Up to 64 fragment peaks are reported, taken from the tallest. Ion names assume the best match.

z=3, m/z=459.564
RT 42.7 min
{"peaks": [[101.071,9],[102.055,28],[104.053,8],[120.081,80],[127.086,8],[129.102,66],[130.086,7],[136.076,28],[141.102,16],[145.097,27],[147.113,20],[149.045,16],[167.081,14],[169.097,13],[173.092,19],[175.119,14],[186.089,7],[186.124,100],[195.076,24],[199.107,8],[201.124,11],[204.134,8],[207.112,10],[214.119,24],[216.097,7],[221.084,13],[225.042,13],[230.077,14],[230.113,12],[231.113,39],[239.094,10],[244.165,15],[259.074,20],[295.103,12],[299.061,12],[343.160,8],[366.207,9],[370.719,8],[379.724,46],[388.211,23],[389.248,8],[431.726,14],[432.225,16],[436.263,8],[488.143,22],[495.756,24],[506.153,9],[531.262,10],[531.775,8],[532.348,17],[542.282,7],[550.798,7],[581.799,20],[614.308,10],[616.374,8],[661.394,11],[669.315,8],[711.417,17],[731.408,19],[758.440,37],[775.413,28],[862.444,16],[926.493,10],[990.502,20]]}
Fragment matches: 147.113 [y1] | 204.134 [y2] | 532.348 [y5] | 661.394 [y6] | 758.440 [y7] | 379.724 [y7(2+)] | 436.263 [y8(2+)] | 550.798 [y10(2+)] | 506.153 [b4] | 129.102 [y1-H2O] | 130.086 [y1-NH3] | 186.124 [y2-H2O] | 370.719 [y7-H2O(2+)] | 542.282 [y10-NH3(2+)] | 259.074 [b2-H2O] | 488.143 [b4-H2O] | 102.055 [a1] | 343.160 [internal NDL] | 104.053 [imm. M]
Top hit: EM(+15.99)NDLPESLKGK
Certainty: very strong, 99%
Theoretical neutral mass: 1375.6653 Da | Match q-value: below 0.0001 | Taxon: Bacteroides intestinalis | Order not fixed by the main ion series: E1-M2, N3-D4, S8-K10

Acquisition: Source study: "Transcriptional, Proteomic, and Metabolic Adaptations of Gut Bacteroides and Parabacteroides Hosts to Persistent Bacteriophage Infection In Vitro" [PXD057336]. Peptides were produced with trypsin as the protease. Spectra were acquired by HCD fragmentation; the instrument was Orbitrap Exploris 480.